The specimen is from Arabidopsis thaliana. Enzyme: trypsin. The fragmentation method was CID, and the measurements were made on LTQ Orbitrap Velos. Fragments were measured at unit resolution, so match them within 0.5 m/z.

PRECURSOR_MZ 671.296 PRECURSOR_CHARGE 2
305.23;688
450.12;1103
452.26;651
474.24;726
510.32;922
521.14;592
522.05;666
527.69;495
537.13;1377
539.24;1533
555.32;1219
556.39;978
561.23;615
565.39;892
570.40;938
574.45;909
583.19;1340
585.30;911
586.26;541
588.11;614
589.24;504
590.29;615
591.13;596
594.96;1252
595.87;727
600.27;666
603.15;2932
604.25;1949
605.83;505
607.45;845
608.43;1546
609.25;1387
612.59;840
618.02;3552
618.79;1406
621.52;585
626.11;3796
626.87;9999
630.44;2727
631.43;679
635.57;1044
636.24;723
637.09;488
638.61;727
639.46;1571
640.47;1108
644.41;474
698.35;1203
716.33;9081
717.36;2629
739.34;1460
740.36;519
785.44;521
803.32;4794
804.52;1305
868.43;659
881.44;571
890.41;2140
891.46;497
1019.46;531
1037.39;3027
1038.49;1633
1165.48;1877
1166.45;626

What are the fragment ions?
305.23 y(3)+ +QSA | 452.26 y(4)+ +M[+15.9949] | 539.24 y(5)+ +S | 626.11 y(6)+ +S | 739.34 y(7)+ +L | 868.43 y(8)+ +E | 474.24 b(4)+ | 603.15 b(5)+ +E | 716.33 b(6)+ +L | 803.32 b(7)+ +S | 890.41 b(8)+ +S | 1037.39 b(9)+ +M[+15.9949] | 1165.48 b(10)+ +Q | 583.19 b(10)++ | 626.87 b(11)++ +S | 521.14 y(5)-H2O+ | 585.30 b(5)-H2O+ | 698.35 b(6)-H2O+ | 785.44 b(7)-H2O+ | 1019.46 b(9)-H2O+ | 717.36 b(6)+ iso1 | 740.36 y(7)+ iso1 | 804.52 b(7)+ iso1 | 891.46 b(8)+ iso1 | 1038.49 b(9)+ iso1 | 1166.45 b(10)+ iso1

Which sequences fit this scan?
#1 KSEEELSSM[+15.9949]QSA - 99%

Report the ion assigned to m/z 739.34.
You are looking at y(7)+ at m/z 739.34, which corresponds to the last 7 residues (LSSMQSA), charge 1+.

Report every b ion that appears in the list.
b4, b5, b6, b7, b8, b9, b10 and b11.

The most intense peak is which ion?
Identity of m/z 626.87: b(11)++ - the first 11 residues (KSEEELSSMQS), charge 2+.

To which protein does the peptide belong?
(thale cress) hypothetical protein (AT9943_LOCUS7539, A0A7G2EAQ3), residues 293 to 304; number of other genes with the same peptide: 5.